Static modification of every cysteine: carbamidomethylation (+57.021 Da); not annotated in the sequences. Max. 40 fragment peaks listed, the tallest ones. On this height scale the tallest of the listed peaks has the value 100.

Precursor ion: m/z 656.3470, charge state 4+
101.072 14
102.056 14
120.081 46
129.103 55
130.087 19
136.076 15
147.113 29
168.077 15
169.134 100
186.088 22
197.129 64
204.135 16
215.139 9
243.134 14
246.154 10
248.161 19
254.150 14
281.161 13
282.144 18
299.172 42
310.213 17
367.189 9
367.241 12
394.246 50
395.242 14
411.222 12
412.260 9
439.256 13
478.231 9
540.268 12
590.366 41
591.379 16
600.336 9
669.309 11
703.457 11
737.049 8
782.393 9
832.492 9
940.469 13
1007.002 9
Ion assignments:
101.072	a(1)
102.056	imm(E)
120.081	imm(F)
129.103	y(1)-H2O
130.087	y(1)-NH3
136.076	imm(Y)
147.113	y(1)
168.077	b(2)-H2O
169.134	int PV-CO
186.088	b(2)
197.129	int PV
215.139	int LE-CO
243.134	int LE
248.161	y(2)
281.161	b(3)-H2O
282.144	b(3)-NH3
299.172	b(3)
310.213	int LPV
394.246	b(4)-H2O
411.222	y(3)
412.260	b(4)
540.268	y(4)
590.366	b(6)-H2O
669.309	y(5)
703.457	b(7)-H2O
782.393	y(6)
940.469	y(8)
ID: QGLLPVLESFKVSFLSALEEYTK + an aluminium ion in place of three protons (+23.958 Da) (site open)
Match probability: 0.40
Neutral mass: 2621.359 Da

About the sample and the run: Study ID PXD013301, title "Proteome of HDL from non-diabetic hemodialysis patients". Sample from Homo sapiens. Sample conditions: material: HDL from plasma; clinical group: hemodialysis, non-diabetic. The sample was digested using trypsin. For these measurements the instrument was Q Exactive.